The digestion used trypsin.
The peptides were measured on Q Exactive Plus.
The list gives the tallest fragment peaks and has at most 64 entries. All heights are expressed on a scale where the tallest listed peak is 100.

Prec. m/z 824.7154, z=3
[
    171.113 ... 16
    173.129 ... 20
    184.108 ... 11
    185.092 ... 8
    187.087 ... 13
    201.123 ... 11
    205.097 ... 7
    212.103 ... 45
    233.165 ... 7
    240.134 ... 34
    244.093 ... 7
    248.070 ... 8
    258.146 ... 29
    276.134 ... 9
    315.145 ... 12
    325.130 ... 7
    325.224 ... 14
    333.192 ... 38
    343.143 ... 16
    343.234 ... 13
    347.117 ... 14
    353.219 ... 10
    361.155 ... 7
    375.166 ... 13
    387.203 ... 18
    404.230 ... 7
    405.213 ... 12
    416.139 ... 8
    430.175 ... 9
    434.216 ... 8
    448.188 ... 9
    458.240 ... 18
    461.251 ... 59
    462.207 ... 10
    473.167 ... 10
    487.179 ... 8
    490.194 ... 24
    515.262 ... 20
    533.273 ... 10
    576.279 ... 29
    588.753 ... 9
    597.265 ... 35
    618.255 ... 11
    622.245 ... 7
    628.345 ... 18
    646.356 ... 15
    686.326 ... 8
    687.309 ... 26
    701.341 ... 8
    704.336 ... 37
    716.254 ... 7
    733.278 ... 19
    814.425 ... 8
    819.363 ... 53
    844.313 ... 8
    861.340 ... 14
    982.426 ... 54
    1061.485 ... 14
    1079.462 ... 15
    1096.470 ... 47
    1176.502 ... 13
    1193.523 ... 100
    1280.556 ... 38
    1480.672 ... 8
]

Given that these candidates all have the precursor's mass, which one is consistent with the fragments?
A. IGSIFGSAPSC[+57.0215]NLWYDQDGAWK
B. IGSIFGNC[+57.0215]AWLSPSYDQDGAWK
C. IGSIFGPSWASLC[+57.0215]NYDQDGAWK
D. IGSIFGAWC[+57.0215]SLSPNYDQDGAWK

IGSIFGAWC[+57.0215]SLSPNYDQDGAWK, listed as D. b and y ions matched: 9 for A, 9 for B, 10 for C and 15 for D.

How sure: firm
Identified fragments: 171.113 is b(2) | 173.129 is SI-28 internal | 184.108 is PN-28 internal | 185.092 is SP internal | 201.123 is SI internal | 205.097 is FG internal | 212.103 is PN internal | 240.134 is b(3)-18 | 244.093 is DQ internal | 248.070 is C[+57.0215]S internal | 258.146 is b(3) | 276.134 is FGA internal | 315.145 is GAW internal | 333.192 is y(2) | 343.143 is C[+57.0215]SL-18 internal | 347.117 is WC[+57.0215] internal | 353.219 is b(4)-18 | 361.155 is C[+57.0215]SL internal | 375.166 is PNY internal | 387.203 is y(3)-17 | 404.230 is y(3) | 405.213 is GSIF internal | 416.139 is DQDG internal | 430.175 is DGAW internal | 448.188 is C[+57.0215]SLS internal | 461.251 is y(4) | 490.194 is PNYD internal | 576.279 is y(5) | 588.753 is y(10)-17^2+ | 597.265 is y(10)^2+ | 618.255 is PNYDQ internal | 628.345 is b(7)-18 | 646.356 is b(7) | 686.326 is y(6)-18 | 687.309 is y(6)-17 | 704.336 is y(6) | 733.278 is PNYDQD internal | 814.425 is b(8)-18 | 819.363 is y(7) | 982.426 is y(8) | 1061.485 is b(10)-18 | 1096.470 is y(9) | 1176.502 is y(10)-17 | 1193.523 is y(10) | 1280.556 is y(11) | 1480.672 is y(13)